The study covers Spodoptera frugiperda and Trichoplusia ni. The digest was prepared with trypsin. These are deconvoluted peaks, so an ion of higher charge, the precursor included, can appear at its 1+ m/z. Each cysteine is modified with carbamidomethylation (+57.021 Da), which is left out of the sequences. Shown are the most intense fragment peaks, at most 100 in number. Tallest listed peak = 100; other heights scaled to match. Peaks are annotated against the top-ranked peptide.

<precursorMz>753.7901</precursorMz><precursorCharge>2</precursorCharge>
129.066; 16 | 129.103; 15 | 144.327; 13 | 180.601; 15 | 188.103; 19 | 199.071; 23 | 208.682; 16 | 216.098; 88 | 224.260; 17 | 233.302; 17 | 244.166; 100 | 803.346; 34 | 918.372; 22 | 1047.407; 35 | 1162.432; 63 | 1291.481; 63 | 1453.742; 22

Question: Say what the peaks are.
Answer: 129.10 = y1-H2O, 188.10 = a2, 199.07 = b2-NH3, 216.10 = b2, 244.17 = y2, 803.35 = y7, 918.37 = y8, 1047.41 = y9, 1162.43 = y10, 1291.48 = y11

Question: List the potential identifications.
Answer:
- TNEDEDDEEGEPK 99%

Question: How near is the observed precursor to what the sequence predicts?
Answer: Referenced to the computed m/z of 753.7894, the error is +1.0 ppm.

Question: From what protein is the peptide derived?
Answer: Nucleoplasmin-like protein isoform X1 (LOC118270282, A0A2H1V5S2, Spodoptera frugiperda), residues 153 to 165; the same sequence is also encoded elsewhere (other genes: 1).

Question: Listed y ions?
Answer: y2, y7, y8, y9, y10 and y11.

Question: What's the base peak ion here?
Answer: For m/z 244.166, the assignment is y2: the last 2 residues (PK), charge 1+.